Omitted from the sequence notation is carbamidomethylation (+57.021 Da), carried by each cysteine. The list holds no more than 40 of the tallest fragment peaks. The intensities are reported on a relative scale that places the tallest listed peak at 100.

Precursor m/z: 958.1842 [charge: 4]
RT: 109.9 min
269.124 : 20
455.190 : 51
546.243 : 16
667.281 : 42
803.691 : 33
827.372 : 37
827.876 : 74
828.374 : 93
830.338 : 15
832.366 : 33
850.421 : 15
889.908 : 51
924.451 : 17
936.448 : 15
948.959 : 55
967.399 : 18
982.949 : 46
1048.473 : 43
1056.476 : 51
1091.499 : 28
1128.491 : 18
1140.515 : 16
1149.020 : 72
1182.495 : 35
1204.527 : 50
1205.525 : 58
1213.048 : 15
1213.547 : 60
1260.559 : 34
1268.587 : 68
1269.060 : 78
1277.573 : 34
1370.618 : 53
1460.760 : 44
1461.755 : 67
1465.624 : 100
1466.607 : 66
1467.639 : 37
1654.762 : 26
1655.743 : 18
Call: (carb)-KNQSQGYNQWQQGQFWGQKPWSQHYHQGYY - 90%
PTMs: carbamylation on the N-terminus | Molecular formula: C175H229N51O49 | Calculated monoisotopic mass: 3828.6995 Da | Precursor error: +2.1 ppm | Bond coverage: 12 of 29 | From protein: Heterogeneous nuclear ribonucleoprotein U (HNRNPU, Q00839)
Peak labels:
b2-NH3 269.12
b9 2+ 546.24
y5 667.28
y6 830.34
b7-NH3 832.37
y14 2+ 889.91
y7 967.40
y15 2+ 982.95
y16 2+ 1056.48
b9 1091.50
y18-NH3 2+ 1140.52
y18 2+ 1149.02
y9 1182.50
y19-NH3 2+ 1204.53
y19 2+ 1213.05
b10-NH3 1260.56
y20-NH3 2+ 1268.59
b10 1277.57
y11 1465.62

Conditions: Sample from Homo sapiens. Sample conditions: strain: LoVo. Fragmented using HCD.